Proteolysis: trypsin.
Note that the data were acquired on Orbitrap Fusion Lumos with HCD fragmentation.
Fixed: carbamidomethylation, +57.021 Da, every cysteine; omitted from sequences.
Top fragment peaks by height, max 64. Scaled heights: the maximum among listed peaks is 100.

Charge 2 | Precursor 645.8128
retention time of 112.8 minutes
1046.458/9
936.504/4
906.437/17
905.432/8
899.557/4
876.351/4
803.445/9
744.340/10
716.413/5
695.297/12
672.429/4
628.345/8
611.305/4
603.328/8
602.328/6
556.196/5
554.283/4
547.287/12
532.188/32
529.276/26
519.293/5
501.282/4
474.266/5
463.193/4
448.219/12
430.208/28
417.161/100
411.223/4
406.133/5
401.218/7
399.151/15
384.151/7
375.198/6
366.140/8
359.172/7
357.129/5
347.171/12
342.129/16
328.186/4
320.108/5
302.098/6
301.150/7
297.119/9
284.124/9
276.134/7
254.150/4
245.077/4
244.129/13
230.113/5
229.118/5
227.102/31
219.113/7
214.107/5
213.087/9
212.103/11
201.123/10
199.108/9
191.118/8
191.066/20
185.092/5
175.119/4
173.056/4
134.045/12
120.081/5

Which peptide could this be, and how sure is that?
AFQTVVLDPEGD
Match confidence: 99%

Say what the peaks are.
F immonium at 120.08; y1+ at 134.05; y2-H2O+ at 173.06; internal DP-CO at 185.09; y2+ at 191.07; a2+ at 191.12; internal PE-CO at 199.11; internal TV at 201.12; internal QT-H2O at 212.10; internal DP at 213.09; b2+ at 219.11; internal PE at 227.10; internal LD at 229.12; internal QT at 230.11; internal FQ at 276.13; internal PEG at 284.12; y3-H2O+ at 302.10; y3+ at 320.11; internal VLD at 328.19; internal DPE at 342.13; b3+ at 347.17; y4-H2O+ at 399.15; y4+ at 417.16; b4-H2O+ at 430.21; b4+ at 448.22; a5+ at 519.29; b5-H2O+ at 529.28; y5+ at 532.19; b5+ at 547.29; b6-H2O+ at 628.35; y7+ at 744.34

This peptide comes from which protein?
Cartilage oligomeric matrix protein (COMP, P49747), residues 533 to 544.

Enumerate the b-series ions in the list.
b2, b3, b4 and b5.